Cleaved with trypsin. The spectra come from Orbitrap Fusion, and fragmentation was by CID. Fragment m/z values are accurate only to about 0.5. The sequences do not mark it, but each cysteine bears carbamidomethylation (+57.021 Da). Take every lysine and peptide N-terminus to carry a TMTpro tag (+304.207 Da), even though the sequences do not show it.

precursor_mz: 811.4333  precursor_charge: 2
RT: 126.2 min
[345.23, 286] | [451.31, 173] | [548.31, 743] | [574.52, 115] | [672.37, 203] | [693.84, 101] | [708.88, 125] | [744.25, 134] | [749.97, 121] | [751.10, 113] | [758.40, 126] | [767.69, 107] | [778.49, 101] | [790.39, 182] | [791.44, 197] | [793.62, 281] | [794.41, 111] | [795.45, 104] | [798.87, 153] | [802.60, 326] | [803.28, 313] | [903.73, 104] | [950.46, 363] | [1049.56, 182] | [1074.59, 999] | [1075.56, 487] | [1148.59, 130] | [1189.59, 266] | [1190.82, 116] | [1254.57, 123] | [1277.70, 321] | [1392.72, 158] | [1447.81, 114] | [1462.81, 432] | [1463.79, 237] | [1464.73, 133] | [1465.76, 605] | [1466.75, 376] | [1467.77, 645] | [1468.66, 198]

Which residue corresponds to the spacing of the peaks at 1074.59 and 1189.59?
They sit 115.00 apart, and that matches aspartate (D) (residue mass 115.03).

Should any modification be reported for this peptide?
None to report.

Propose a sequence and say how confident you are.
1) QDSWEVVEGLR (confidence 99%)

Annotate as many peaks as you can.
y3 = 345.23; b2 = 548.31; y6 = 672.37; parent-H2O^2 = 802.60; b5 = 950.46; b6 = 1049.56; y9 = 1074.59; y9 13C = 1075.56; b7 = 1148.59; y10 = 1189.59; b8 = 1277.70; b10 = 1447.81

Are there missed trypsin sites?
None were missed.

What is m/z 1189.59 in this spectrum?
The ion at m/z 1189.59 is y10, corresponding to the last 10 residues (DSWEVVEGLR), charge 1+.

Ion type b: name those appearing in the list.
b2, b5, b6, b7, b8 and b10.